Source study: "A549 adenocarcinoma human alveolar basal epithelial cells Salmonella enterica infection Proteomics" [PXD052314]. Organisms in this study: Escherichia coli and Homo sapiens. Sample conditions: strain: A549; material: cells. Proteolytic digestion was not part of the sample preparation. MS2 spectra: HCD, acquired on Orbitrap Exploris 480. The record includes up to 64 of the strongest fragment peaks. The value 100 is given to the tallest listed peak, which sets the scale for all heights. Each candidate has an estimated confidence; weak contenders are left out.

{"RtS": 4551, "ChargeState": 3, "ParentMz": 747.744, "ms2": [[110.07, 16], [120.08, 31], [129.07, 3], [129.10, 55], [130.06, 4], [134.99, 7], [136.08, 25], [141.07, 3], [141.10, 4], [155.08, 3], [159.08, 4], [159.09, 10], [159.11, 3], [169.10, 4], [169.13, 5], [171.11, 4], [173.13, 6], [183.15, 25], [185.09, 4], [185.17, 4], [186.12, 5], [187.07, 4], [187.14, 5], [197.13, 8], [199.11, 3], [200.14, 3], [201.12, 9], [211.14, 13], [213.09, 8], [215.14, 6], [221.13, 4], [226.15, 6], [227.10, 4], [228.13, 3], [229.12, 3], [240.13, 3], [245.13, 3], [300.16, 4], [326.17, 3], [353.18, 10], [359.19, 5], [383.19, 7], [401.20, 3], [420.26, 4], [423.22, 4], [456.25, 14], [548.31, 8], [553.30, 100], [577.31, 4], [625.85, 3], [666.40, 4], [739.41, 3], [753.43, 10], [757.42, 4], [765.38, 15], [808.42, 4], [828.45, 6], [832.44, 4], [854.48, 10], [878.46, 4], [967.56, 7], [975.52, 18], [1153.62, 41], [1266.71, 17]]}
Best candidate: ADLTSLRAPLDIPIPDPPPKD
Match confidence: 99%
Next best: -
Elemental formula: C101H165N25O32; Monoisotopic mass: 2240.2052 Da; Matched intensity: 58%; Backbone bonds with an ion: 12 of 20; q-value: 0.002; From protein: Proteasome activator complex subunit 2 (PSME2, Q9UL46); Species: Homo sapiens; Neutral mass: 2240.210 Da
Fragment annotation:
553.30: y5
1153.62: b11
183.15: internal PL-28
975.52: y9
1266.71: b12
765.38: y7
456.25: y4
211.14: internal PL
201.12: internal SL
197.13: internal LT-18
213.09: internal PD
383.19: y7^2
215.14: internal LT
828.45: b8
173.13: internal SL-28
226.15: internal PK
187.14: internal LT-28
359.19: y3
757.42: b7
420.26: internal PPPK
185.09: internal PD-28
159.08: a2
423.22: internal PIPD
187.07: b2
169.10: internal AP
141.10: internal AP-28
300.16: b3
577.31: b11^2
878.46: y8
229.12: internal DL
326.17: internal PLD
401.20: b4
739.41: b7-18